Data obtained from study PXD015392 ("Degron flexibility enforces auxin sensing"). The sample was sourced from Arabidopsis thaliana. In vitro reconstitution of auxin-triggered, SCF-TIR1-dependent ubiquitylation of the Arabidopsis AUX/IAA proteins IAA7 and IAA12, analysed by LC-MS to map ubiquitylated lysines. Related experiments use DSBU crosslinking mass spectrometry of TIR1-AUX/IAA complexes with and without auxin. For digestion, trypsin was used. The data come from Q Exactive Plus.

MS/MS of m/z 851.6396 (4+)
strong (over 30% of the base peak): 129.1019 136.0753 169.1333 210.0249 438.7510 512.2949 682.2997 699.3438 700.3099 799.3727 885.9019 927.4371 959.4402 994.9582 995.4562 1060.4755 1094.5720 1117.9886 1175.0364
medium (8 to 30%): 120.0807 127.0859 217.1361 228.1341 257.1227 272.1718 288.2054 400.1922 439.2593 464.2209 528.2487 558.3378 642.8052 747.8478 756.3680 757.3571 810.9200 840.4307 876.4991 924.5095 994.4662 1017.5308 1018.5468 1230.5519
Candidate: GFHGDSVVQQIDMAFGN(+0.98)SNRQEIDEDLHSR selected as M+1
Chance of being right: 90%
Competing matches: none
Modifications: deamidation on N17
Molecular formula: C142H216N44O52S
Intensity explained: 60%
Residues whose order the peaks leave open: G1-V7, G16-N19, R20-D24, E25-D26, L27-R30
Fragment annotation: 120.08 [imm(F)] | 228.13 [int(VQ)] | 257.12 [int(QQ)] | 400.19 [b(8)(2+)] | 464.22 [b(9)(2+)] | 512.29 [y(4)] | 528.25 [b(10)(2+)] | 682.30 [b(7)-H2O] | 699.34 [y(11)(2+)] | 700.31 [b(7)] | 747.85 [y(12)-NH3(2+)] | 756.37 [y(6)] | 799.37 [b(8)] | 885.90 [y(15)(2+)] | 927.44 [b(9)] | 959.44 [y(16)(2+)] | 994.96 [y(17)(2+)] | 995.46 [y(17)(2+) isotope] | 1060.48 [y(18)(2+)] | 1117.99 [y(19)(2+)]